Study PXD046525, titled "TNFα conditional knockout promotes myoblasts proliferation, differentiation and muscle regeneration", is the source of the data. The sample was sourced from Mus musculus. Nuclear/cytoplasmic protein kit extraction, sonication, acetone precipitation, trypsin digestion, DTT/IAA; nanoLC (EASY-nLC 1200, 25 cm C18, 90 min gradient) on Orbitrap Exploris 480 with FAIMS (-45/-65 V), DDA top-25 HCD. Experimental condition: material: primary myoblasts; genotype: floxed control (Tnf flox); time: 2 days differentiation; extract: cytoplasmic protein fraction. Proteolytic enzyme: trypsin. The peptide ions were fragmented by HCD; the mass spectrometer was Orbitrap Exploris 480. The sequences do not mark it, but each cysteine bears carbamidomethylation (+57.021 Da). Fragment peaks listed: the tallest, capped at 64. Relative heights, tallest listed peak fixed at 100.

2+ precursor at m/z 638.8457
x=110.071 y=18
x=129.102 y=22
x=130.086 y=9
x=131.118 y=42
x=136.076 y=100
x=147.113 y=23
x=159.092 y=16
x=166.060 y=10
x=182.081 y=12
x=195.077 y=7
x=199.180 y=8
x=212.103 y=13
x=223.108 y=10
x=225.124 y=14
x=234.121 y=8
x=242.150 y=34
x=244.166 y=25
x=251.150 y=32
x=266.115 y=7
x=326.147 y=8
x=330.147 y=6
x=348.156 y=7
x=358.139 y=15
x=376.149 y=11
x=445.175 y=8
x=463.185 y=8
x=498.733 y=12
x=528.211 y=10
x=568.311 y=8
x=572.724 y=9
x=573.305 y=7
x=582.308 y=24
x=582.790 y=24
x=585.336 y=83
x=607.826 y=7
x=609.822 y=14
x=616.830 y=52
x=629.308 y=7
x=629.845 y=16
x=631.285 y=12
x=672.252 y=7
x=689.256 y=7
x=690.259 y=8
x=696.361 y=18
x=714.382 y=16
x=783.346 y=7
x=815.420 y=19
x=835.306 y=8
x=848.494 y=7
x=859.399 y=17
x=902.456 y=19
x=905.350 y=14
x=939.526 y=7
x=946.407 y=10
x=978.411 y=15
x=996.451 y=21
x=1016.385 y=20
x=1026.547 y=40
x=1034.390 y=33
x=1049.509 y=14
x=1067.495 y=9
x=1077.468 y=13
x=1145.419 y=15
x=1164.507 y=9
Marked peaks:
110.071,immonium H
129.102,y1-H2O
130.086,y1-NH3
147.113,y1
251.150,b2
573.305,y11-H2O++
582.308,y11++
629.845,precursor-H2O++
1026.547,y10
Suggested sequence: LHSEELGGPPLK [0.90]
Modified residues: none | Molecular formula: C57H93N15O18 | Monoisotopic mass: 1275.6823 Da | Share of listed intensity explained: 17% | Backbone bonds with an ion: 3 of 11 | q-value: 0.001 | From protein: NGFI-A-binding protein 2 (Nab2, Q61127) | Protein's organism: Mus musculus | Order not shown by the fragments: S3-L11